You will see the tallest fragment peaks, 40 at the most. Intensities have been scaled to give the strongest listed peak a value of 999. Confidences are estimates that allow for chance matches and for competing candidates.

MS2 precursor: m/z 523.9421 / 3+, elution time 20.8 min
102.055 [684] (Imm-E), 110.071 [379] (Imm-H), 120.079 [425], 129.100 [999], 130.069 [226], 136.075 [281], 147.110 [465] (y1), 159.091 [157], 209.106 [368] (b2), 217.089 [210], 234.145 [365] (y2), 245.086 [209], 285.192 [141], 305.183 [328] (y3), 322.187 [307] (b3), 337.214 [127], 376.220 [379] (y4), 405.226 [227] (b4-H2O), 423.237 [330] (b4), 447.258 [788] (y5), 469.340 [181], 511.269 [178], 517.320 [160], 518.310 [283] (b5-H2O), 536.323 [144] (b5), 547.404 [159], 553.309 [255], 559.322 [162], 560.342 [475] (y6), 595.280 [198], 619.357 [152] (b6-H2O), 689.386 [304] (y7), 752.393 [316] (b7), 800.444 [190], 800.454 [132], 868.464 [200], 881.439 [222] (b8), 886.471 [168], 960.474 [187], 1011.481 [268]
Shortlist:
- AHLTITDEEIAAASK | 0.99
Mods: none | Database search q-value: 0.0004 | Residues the ladder does not order: A1-H2, T6-D7

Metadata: Digestion of the proteins employed trypsin.